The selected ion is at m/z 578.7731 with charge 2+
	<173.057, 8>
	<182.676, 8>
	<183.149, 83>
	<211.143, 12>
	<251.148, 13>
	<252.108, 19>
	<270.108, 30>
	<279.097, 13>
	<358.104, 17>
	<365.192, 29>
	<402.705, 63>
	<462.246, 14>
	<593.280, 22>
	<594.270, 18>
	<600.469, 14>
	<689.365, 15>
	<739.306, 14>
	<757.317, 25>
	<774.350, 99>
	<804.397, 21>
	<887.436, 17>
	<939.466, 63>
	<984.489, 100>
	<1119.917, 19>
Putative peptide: GDPIGGHINNY
P(correct): 80%
Precursor neutral mass: 1155.532 Da
Fragment ions:
	<173.057, 8> b2
	<182.676, 8> ?
	<183.149, 83> int PI-CO
	<211.143, 12> int PI
	<251.148, 13> int HI
	<252.108, 19> int GGH
	<270.108, 30> b3
	<279.097, 13> y2-NH3
	<358.104, 17> ?
	<365.192, 29> int HIN
	<402.705, 63> ?
	<462.246, 14> int PIGGH
	<593.280, 22> ?
	<594.270, 18> ?
	<600.469, 14> ?
	<689.365, 15> ?
	<739.306, 14> ?
	<757.317, 25> ?
	<774.350, 99> y7
	<804.397, 21> ?
	<887.436, 17> y8
	<939.466, 63> ?
	<984.489, 100> y9
	<1119.917, 19> ?

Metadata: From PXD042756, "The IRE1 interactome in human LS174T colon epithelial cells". Sample: Homo sapiens. Experimental condition: strain: LS174T; material: colon epithelial cell line. Protease for the digest: trypsin. Mass spectrometer: Q Exactive. Fragment peaks have been charge-reduced to 1+ wherever their charge could be determined.